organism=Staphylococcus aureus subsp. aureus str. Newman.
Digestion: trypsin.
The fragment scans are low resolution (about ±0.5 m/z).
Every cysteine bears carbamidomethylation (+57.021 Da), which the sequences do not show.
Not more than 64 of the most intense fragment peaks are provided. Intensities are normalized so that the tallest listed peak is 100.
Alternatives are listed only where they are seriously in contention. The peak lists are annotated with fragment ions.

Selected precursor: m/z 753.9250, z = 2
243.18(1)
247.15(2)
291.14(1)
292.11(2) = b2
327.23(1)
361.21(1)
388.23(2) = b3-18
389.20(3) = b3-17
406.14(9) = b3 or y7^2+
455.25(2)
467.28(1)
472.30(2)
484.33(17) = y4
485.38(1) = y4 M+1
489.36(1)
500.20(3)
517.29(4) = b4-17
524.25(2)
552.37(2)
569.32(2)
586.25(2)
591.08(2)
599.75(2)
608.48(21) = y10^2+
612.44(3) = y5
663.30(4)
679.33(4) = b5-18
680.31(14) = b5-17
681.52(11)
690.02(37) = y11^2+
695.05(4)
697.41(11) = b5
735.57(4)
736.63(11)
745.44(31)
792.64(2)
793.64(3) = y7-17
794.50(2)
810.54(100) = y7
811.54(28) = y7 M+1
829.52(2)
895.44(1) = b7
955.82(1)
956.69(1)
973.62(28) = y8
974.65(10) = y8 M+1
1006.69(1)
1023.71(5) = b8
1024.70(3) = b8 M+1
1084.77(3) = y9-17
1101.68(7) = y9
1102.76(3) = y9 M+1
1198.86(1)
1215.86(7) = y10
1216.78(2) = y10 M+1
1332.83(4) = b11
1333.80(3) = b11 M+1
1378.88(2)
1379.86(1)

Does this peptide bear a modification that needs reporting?
Nope.

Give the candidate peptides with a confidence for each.
KYNQYPTKPVIR (prob. 99%)

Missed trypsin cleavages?
Yes, 1: after K1.